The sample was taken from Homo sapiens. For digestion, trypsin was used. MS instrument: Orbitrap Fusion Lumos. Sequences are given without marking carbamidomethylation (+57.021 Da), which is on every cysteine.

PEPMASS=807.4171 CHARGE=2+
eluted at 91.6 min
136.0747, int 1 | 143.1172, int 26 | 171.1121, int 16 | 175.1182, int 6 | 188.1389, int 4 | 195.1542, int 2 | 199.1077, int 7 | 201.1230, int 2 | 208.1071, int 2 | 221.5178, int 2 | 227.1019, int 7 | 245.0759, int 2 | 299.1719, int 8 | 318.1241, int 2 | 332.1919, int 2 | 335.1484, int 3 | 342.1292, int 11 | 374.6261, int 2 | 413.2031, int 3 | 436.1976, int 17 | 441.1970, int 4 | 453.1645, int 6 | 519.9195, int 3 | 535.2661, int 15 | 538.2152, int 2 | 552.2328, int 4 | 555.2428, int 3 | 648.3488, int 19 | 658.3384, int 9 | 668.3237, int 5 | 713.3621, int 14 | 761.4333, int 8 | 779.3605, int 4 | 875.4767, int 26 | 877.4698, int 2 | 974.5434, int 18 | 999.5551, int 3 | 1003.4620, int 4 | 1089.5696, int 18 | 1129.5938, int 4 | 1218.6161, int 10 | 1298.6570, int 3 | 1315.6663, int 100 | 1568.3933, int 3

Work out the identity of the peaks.
* 175.1182 = y1
* 335.1484 = y2
* 436.1976 = y3
* 535.2661 = y4
* 648.3488 = y5
* 761.4333 = y6
* 875.4767 = y7
* 974.5434 = y8
* 1089.5696 = y9
* 1218.6161 = y10
* 1315.6663 = y11
* 658.3384 = y11 2+
* 171.1121 = b2
* 299.1719 = b3
* 318.1241 = y2-NH3
* 713.3621 = y12-H2O 2+
* 143.1172 = a2
* 199.1077 = internal PE-CO
* 201.1230 = internal VT
* 227.1019 = internal PE
* 245.0759 = internal ED
* 342.1292 = internal PED
* 441.1970 = internal PEDV
* 555.2428 = internal PEDVN
* 668.3237 = internal PEDVNL

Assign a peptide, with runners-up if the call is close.
GLQPEDVNLLVTCR
Probability: 99%